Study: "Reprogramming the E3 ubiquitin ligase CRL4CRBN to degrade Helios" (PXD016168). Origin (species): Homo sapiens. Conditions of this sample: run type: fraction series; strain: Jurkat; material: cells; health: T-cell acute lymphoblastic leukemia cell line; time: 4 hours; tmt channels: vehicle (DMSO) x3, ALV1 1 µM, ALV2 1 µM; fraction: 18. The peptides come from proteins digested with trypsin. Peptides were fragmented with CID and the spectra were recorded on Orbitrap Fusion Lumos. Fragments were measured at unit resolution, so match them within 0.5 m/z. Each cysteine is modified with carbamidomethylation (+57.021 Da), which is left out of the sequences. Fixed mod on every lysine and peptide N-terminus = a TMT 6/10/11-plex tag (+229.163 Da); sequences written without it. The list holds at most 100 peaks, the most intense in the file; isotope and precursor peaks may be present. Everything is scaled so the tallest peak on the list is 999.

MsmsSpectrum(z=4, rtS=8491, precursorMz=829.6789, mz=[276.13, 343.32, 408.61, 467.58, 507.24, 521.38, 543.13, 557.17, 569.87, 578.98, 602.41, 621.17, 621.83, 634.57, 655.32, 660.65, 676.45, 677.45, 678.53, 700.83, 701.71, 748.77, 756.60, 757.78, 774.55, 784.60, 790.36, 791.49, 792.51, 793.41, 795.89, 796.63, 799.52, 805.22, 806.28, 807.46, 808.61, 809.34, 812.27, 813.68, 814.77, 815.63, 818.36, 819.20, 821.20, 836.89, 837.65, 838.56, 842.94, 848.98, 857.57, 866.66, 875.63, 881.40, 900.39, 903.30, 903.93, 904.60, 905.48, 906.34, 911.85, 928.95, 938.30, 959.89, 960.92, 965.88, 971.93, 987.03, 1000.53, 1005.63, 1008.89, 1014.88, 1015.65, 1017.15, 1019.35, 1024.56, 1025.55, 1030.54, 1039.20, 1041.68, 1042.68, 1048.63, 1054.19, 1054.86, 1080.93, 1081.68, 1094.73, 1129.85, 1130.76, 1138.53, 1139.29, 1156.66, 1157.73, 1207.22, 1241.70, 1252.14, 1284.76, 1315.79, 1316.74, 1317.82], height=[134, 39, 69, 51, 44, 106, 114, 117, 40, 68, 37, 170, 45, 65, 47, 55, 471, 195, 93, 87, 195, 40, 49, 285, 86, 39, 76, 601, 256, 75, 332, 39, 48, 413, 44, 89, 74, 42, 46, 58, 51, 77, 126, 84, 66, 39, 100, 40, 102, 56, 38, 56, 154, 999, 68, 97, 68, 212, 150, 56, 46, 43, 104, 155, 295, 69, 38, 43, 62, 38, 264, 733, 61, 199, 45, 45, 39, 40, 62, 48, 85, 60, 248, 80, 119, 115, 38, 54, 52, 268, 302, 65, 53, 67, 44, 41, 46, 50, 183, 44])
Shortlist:
- EVKPTVQCICMNLQDHLN[Deamidated]GLTETR (probable)
Mods: deamidation on N18
Intensity explained: 36%
Bonds covered: 15 of 23
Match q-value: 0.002
Source protein: Fructose-2,6-bisphosphatase TIGAR (TIGAR, Q9NQ88)
Residues: 247-270
Organism: Homo sapiens
Precursor neutral mass: 3314.686 Da
Order not fixed by the main ion series: E1-K3, P4-V6, G19-E22, T23-R24
Matched peaks:
276.13  y2
521.38  y9^2+
557.17  b6^2+
621.17  b7^2+
676.45  y6
677.45  y6 iso1
700.83  b8^2+
756.60  y13^2+
757.78  b9^2+
791.49  y7
792.51  y7 iso1
805.22  b16^3+
815.63  b3
837.65  b10^2+
903.30  b11^2+
904.60  y8
905.48  y8 iso1
959.89  b12^2+
1041.68  y9
1080.93  b14^2+
1138.53  b15^2+ or y10-H2O
1156.66  y10
1157.73  y10 iso1
1284.76  y11